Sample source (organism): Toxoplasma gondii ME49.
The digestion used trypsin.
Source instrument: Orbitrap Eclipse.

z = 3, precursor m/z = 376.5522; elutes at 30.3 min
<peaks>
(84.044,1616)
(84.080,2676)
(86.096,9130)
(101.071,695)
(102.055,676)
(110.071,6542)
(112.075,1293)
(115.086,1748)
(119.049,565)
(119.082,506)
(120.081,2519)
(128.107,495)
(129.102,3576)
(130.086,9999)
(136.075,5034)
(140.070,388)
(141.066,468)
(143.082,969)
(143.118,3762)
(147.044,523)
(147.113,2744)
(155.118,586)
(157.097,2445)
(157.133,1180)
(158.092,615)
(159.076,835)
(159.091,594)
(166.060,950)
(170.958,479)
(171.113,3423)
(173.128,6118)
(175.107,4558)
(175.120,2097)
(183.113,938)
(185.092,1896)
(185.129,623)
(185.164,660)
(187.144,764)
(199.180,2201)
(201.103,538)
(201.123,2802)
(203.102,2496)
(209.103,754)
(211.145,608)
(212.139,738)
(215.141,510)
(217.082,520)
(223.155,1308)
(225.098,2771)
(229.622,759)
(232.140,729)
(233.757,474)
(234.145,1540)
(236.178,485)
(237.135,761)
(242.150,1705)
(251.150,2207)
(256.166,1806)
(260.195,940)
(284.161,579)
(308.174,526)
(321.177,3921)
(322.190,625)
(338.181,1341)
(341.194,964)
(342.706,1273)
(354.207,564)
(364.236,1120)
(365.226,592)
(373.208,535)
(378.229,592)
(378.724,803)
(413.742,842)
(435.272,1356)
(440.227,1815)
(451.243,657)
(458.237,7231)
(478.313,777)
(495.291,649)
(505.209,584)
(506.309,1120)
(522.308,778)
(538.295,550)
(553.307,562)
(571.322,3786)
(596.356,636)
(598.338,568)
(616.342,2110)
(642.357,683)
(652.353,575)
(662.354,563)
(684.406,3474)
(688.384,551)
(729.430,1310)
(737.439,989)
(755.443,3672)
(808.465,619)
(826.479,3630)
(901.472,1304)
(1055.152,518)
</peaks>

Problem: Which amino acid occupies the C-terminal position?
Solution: Lysine (K)

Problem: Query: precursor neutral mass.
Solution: 1126.635 Da, found by subtracting 1.00728 from the m/z and multiplying the difference by 3.

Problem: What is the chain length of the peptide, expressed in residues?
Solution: Number of residues: 11.

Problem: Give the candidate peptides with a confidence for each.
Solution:
  TTVAALIHSSK 0.99

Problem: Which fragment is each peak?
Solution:
147.11 → y1
234.15 → y2
321.18 → y3
458.24 → y4
229.62 → y4(2+)
571.32 → y5
684.41 → y6
342.71 → y6(2+)
755.44 → y7
378.23 → y7(2+)
826.48 → y8
413.74 → y8(2+)
203.10 → b2
373.21 → b4
129.10 → y1-H2O
130.09 → y1-NH3
440.23 → y4-H2O
553.31 → y5-H2O
737.44 → y7-H2O
808.47 → y8-H2O
185.09 → b2-H2O
284.16 → b3-H2O
175.11 → a2
115.09 → internal-AA-CO
143.08 → internal-AA
143.12 → internal-VA-CO
157.13 → internal-AL-CO
171.11 → internal-VA
173.13 → internal-TV-CO
183.11 → internal-TV-H2O
185.13 → internal-AL
201.12 → internal-TV
223.16 → internal-IH-CO
225.10 → internal-HS
242.15 → internal-VAA
251.15 → internal-IH
256.17 → internal-AAL
338.18 → internal-IHS
364.24 → internal-LIH
435.27 → internal-ALIH
84.08 → imm. K-NH3
86.10 → imm. L/I
110.07 → imm. H

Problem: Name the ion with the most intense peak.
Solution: The annotation at m/z 130.086 is y1-NH3, which stands for the last residue (K), charge 1+ after loss of ammonia.

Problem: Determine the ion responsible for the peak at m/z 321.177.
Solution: Peak at m/z 321.177, assigned y3: the last 3 residues (SSK), charge 1+.